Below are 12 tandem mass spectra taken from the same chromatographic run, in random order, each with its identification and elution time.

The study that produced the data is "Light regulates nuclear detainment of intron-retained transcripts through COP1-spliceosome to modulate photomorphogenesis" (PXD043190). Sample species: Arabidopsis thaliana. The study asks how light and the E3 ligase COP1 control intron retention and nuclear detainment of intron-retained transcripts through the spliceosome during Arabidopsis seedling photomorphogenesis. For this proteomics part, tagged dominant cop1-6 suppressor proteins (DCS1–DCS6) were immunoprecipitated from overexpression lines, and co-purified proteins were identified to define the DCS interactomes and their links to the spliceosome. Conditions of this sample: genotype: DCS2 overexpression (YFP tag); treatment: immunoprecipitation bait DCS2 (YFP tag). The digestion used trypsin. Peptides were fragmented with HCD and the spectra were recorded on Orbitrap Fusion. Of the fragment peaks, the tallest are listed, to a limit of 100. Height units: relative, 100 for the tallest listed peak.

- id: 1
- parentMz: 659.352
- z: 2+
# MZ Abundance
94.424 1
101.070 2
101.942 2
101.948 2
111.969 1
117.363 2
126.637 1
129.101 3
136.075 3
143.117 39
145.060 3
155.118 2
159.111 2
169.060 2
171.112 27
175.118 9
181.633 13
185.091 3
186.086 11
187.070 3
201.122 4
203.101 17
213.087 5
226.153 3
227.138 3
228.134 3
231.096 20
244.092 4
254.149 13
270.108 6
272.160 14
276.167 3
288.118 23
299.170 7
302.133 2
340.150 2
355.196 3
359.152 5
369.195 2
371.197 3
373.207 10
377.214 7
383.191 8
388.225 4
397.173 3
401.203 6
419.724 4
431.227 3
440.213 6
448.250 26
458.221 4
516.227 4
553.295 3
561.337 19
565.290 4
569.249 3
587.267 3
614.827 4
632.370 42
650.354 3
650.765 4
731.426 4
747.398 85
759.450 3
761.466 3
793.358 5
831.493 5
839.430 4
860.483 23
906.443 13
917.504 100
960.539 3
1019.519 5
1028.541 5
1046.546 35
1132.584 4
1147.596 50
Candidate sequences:
  AVTEGIDAIATTR	99%
Marked peaks:
- y1, 175.118
- y2, 276.167
- y3, 377.214
- y4, 448.250
- y5, 561.337
- y6, 632.370
- y7, 747.398
- y8, 860.483
- y9, 917.504
- y10, 1046.546
- y11, 1147.596
- b2, 171.112
- b3, 272.160
- b4, 401.203
- b5, 458.221
- y4-NH3, 431.227
- y10-H2O, 1028.541
- y11-H2O^2, 565.290
- y12-H2O^2, 614.827
- b3-H2O, 254.149
- b4-H2O, 383.191
- b5-H2O, 440.213
- b6-H2O, 553.295
- a2, 143.117
- a4, 373.207
- parent-H2O^2, 650.354
- int(EG-H2O), 169.060
- int(TT-H2O), 185.091
- int(EG), 187.070
- int(VT), 201.122
- int(TT), 203.101
- int(TE-H2O), 213.087
- int(TE), 231.096
- int(TEG-H2O), 270.108
- int(TEG), 288.118
tR = 59.8 min

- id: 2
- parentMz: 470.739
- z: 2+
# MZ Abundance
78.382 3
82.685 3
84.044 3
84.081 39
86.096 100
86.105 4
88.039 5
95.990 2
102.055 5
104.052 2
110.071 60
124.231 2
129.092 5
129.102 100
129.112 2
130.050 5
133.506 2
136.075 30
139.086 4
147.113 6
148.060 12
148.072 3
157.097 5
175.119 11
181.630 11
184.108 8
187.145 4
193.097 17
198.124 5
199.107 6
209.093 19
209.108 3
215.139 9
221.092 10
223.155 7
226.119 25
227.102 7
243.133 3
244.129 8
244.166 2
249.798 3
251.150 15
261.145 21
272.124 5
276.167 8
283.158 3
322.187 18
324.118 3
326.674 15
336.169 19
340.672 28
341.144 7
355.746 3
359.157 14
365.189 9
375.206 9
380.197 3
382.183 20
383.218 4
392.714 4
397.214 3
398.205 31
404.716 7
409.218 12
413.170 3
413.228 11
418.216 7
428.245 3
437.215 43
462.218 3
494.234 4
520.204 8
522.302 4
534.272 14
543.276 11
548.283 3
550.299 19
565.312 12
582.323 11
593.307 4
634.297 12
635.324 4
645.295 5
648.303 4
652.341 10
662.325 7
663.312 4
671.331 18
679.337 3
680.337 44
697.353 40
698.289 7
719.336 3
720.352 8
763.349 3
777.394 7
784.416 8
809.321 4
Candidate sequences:
  DKDLAHIE	99%
Marked peaks:
- y1, 148.060
- y2, 261.145
- y3, 398.205
- y5, 582.323
- y6, 697.353
- y7^2, 413.228
- b2, 244.129
- b3, 359.157
- b5, 543.276
- b6, 680.337
- b6^2, 340.672
- b7^2, 397.214
- y1-H2O, 130.050
- y2-H2O, 243.133
- y3-H2O, 380.197
- y6-H2O, 679.337
- y7-NH3^2, 404.716
- b2-H2O, 226.119
- b2-NH3, 227.102
- b3-H2O, 341.144
- b6-H2O, 662.325
- b6-NH3, 663.312
- a1, 88.039
- a6, 652.341
- int(HI-CO), 223.155
- int(HI), 251.150
- int(LAH), 322.187
- int(DLAH), 437.215
- imm E-H2O, 84.044
- imm K-NH3, 84.081
- imm L/I, 86.096
- imm E, 102.055
- imm H, 110.071
tR = 25.3 min

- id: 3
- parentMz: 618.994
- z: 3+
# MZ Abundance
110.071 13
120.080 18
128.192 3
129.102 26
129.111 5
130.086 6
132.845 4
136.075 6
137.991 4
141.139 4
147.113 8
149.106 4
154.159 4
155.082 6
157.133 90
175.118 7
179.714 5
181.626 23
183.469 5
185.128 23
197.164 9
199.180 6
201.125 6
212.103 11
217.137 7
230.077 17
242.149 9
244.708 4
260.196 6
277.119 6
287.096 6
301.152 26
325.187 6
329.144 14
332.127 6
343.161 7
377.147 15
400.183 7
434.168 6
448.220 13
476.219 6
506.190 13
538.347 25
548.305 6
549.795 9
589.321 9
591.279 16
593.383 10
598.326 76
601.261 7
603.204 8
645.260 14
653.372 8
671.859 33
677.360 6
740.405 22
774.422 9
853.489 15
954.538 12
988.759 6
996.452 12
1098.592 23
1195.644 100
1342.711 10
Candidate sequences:
  AIGGDVFPGSTLSDHILR	99%
Marked peaks:
- y1, 175.118
- y4, 538.347
- y5, 653.372
- y6, 740.405
- y7, 853.489
- y8, 954.538
- y10, 1098.592
- y10^2, 549.795
- y11, 1195.644
- y11^2, 598.326
- y12, 1342.711
- y12^2, 671.859
- b2, 185.128
- b3, 242.149
- y11-H2O^2, 589.321
- a2, 157.133
- int(PG), 155.082
- int(LS), 201.125
- int(GGD), 230.077
- int(GGDV), 329.144
- int(IGGD), 343.161
- imm H, 110.071
- imm F, 120.080
tR = 92.2 min

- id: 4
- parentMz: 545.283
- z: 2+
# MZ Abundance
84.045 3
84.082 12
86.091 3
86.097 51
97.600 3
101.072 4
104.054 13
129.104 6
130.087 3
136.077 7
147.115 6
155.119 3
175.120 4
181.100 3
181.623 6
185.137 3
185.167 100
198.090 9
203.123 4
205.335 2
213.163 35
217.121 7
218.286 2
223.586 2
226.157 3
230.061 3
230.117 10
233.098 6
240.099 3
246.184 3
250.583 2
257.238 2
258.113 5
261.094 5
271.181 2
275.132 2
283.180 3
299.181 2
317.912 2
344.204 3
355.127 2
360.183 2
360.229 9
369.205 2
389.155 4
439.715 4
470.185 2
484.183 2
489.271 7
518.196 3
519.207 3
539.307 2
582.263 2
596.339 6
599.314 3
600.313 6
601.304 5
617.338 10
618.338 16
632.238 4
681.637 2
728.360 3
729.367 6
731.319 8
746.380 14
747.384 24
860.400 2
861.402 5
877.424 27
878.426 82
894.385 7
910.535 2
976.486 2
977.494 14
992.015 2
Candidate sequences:
  LVMEQENVK	99%
Marked peaks:
- y1, 147.115
- y2, 246.184
- y3, 360.229
- y4, 489.271
- y5, 617.338
- y6, 746.380
- y7, 877.424
- y8, 976.486
- b2, 213.163
- b3, 344.204
- b5, 601.304
- y1-H2O, 129.104
- y1-NH3, 130.087
- y5-H2O, 599.314
- y5-NH3, 600.313
- y6-H2O, 728.360
- y7-NH3, 860.400
- a2, 185.167
- int(EQ-CO), 230.117
- int(ME-CO), 233.098
- int(EQ-H2O), 240.099
- int(EQ), 258.113
- int(ME), 261.094
- int(MEQ), 389.155
- int(MEQE), 518.196
- imm E-H2O, 84.045
- imm K-NH3, 84.082
- imm L/I, 86.097
- imm Q, 101.072
- imm M, 104.054
tR = 31.1 min

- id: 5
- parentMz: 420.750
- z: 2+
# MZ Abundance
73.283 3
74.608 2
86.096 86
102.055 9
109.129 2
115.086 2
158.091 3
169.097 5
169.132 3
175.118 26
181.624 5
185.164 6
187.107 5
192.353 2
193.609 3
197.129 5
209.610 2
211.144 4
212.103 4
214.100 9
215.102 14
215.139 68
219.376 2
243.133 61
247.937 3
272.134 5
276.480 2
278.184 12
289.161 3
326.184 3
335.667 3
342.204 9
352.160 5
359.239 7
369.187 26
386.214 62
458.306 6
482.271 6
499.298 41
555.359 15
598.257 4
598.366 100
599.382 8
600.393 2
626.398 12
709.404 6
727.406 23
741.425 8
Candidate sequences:
  LEVLPNR	99%
Marked peaks:
- y1, 175.118
- y2, 289.161
- y3, 386.214
- y4, 499.298
- y5, 598.366
- y6, 727.406
- b2, 243.133
- b3, 342.204
- y1-NH3, 158.091
- y2-NH3, 272.134
- y3-NH3, 369.187
- y4-NH3, 482.271
- y6-H2O, 709.404
- a2, 215.139
- int(LP), 211.144
- int(PN), 212.103
- imm L/I, 86.096
- imm E, 102.055
tR = 39.7 min

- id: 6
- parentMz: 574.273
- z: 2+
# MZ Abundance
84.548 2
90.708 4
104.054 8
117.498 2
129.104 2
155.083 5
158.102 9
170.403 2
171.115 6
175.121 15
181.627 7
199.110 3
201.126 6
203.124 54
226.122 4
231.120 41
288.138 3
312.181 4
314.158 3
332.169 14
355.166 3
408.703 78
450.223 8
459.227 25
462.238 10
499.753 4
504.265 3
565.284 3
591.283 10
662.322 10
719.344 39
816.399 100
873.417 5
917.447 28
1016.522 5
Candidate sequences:
  MVTPGAEATDR	99%
Marked peaks:
- y1, 175.121
- y4, 462.238
- y5, 591.283
- y6, 662.322
- y7, 719.344
- y8, 816.399
- y8^2, 408.703
- y9, 917.447
- y9^2, 459.227
- y10, 1016.522
- b2, 231.120
- b3, 332.169
- y9-H2O^2, 450.223
- y10-H2O^2, 499.753
- b3-H2O, 314.158
- a2, 203.124
- int(PG), 155.083
- int(TP-CO), 171.115
- int(TP), 199.110
- int(VT), 201.126
- int(PGA), 226.122
- int(PGAE), 355.166
- imm M, 104.054
tR = 27.9 min

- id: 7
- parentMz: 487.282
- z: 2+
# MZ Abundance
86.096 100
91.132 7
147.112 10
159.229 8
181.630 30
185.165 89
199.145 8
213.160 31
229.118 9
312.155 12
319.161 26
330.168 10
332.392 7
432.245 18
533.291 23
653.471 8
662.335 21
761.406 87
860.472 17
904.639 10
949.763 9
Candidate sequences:
  IVVETIGDK	99%
Marked peaks:
- y1, 147.112
- y3, 319.161
- y4, 432.245
- y5, 533.291
- y6, 662.335
- y7, 761.406
- y8, 860.472
- b2, 213.160
- a2, 185.165
- int(VV), 199.145
- int(VE), 229.118
- int(VET-H2O), 312.155
- int(VET), 330.168
- imm L/I, 86.096
tR = 41.5 min

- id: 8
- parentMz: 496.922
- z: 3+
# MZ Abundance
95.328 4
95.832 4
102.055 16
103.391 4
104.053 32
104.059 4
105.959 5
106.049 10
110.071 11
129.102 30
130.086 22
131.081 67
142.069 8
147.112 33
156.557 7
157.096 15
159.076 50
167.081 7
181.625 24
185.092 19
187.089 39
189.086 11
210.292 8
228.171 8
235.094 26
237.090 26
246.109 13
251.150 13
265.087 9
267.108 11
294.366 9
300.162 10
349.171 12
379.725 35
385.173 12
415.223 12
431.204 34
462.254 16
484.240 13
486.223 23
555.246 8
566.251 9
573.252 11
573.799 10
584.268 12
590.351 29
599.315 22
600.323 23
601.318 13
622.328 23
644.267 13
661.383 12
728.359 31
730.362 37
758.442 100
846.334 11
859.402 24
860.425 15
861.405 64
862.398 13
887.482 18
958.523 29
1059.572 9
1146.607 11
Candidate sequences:
  SASPSTAEPASEVKK	99%
Marked peaks:
- y1, 147.112
- y5, 590.351
- y6, 661.383
- y7, 758.442
- y7^2, 379.725
- y8, 887.482
- y9, 958.523
- y10, 1059.572
- y11, 1146.607
- y11^2, 573.799
- y12^2, 622.328
- y12^3, 415.223
- b2, 159.076
- b3, 246.109
- y1-H2O, 129.102
- y1-NH3, 130.086
- b7-H2O, 584.268
- a2, 131.081
- int(EPAS), 385.173
- int(PASEV), 484.240
- imm E, 102.055
tR = 19.5 min

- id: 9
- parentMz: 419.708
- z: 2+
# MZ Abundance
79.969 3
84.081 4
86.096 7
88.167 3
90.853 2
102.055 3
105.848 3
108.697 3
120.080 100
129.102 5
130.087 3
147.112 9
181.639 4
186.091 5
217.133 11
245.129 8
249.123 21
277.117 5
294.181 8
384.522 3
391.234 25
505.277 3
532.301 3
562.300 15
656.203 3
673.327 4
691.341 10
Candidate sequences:
  FEGNPFK	99%
Marked peaks:
- y1, 147.112
- y2, 294.181
- y3, 391.234
- y4, 505.277
- y5, 562.300
- y6, 691.341
- b2, 277.117
- y1-H2O, 129.102
- y1-NH3, 130.087
- y6-H2O, 673.327
- a2, 249.123
- int(PF-CO), 217.133
- int(PF), 245.129
- imm K-NH3, 84.081
- imm E, 102.055
- imm F, 120.080
tR = 41.7 min

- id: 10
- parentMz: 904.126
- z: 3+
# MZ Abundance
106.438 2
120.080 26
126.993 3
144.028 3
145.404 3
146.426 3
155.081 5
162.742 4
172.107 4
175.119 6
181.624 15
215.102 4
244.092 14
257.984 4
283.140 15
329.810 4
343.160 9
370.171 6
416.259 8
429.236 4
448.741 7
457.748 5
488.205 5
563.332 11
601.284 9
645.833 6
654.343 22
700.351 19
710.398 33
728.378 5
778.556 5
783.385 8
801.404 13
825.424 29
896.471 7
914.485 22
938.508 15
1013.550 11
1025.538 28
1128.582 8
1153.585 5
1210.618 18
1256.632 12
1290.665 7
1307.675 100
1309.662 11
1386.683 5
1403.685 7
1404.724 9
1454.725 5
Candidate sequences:
  KDEDIVTLVDQFPGQSIDFFGALR	99%
Marked peaks:
- y1, 175.119
- y4, 416.259
- y5, 563.332
- y6, 710.398
- y7, 825.424
- y8, 938.508
- y9, 1025.538
- y10, 1153.585
- y11, 1210.618
- y12, 1307.675
- y12^2, 654.343
- y13, 1454.725
- b4, 488.205
- b5, 601.284
- b6, 700.351
- b7, 801.404
- b8, 914.485
- b8^2, 457.748
- b9, 1013.550
- b10, 1128.582
- b11, 1256.632
- b12, 1403.685
- y12-NH3, 1290.665
- y12-NH3^2, 645.833
- b7-H2O, 783.385
- b8-H2O, 896.471
- b8-H2O^2, 448.741
- b12-NH3, 1386.683
- int(PG), 155.081
- int(VD), 215.102
- int(DQ), 244.092
- int(PGQ), 283.140
- int(VDQ), 343.160
- int(PGQS), 370.171
- int(DIVT), 429.236
- imm F, 120.080
tR = 115.8 min

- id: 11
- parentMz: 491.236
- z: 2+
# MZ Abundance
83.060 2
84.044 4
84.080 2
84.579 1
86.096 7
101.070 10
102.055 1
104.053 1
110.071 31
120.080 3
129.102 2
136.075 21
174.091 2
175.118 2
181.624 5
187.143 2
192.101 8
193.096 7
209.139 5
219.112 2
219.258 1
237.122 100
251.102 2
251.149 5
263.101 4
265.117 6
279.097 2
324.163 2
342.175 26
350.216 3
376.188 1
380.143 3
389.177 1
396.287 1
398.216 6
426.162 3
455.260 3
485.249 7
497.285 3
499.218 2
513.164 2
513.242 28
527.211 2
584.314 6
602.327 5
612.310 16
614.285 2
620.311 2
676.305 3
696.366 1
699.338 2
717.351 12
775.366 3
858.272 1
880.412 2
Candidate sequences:
  TYDFIHVS	99%
Marked peaks:
- y3, 342.175
- y4, 455.260
- y5, 602.327
- y6, 717.351
- y7, 880.412
- b2, 265.117
- b3, 380.143
- b4, 527.211
- b6^2, 389.177
- y3-H2O, 324.163
- y5-H2O, 584.314
- y6-H2O, 699.338
- a2, 237.122
- a4, 499.218
- int(YD-CO), 251.102
- int(IH), 251.149
- int(DF), 263.101
- int(YD), 279.097
- int(IHV), 350.216
- int(FIH), 398.216
- int(YDF), 426.162
- int(FIHV), 497.285
- int(DFIH), 513.242
- imm L/I, 86.096
- imm H, 110.071
- imm F, 120.080
- imm Y, 136.075
tR = 69.0 min

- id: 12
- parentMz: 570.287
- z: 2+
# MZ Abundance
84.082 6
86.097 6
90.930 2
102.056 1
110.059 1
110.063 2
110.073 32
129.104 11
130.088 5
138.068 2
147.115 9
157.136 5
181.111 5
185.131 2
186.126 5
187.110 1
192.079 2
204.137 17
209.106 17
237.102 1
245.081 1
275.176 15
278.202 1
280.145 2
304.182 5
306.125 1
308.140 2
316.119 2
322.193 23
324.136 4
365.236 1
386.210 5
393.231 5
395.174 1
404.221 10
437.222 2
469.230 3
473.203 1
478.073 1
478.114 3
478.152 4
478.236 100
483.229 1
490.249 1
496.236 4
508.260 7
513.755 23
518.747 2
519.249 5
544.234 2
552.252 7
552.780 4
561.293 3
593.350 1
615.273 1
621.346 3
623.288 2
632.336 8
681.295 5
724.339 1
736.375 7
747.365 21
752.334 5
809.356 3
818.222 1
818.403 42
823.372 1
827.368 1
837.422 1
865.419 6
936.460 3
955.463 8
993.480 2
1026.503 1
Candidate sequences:
  LAHADIDEAGK	99%
Marked peaks:
- y1, 147.115
- y2, 204.137
- y3, 275.176
- y4, 404.221
- y5, 519.249
- y6, 632.336
- y7, 747.365
- y8, 818.403
- y9, 955.463
- y9^2, 478.236
- y10, 1026.503
- y10^2, 513.755
- b2, 185.131
- b3, 322.193
- b4, 393.231
- b5, 508.260
- b6, 621.346
- b7, 736.375
- b8, 865.419
- b9, 936.460
- b10, 993.480
- y1-H2O, 129.104
- y1-NH3, 130.088
- y2-H2O, 186.126
- y2-NH3, 187.110
- y4-H2O, 386.210
- y9-H2O^2, 469.230
- b3-H2O, 304.182
- b5-H2O, 490.249
- a2, 157.136
- a4, 365.236
- a6, 593.350
- a8, 837.422
- parent-H2O^2, 561.293
- int(AH-CO), 181.111
- int(AH), 209.106
- int(DE), 245.081
- int(AHA), 280.145
- int(DEA), 316.119
- int(HAD), 324.136
- int(AHAD), 395.174
- int(HADI), 437.222
- imm K-NH3, 84.082
- imm L/I, 86.097
- imm E, 102.056
- imm H, 110.073
tR = 21.4 min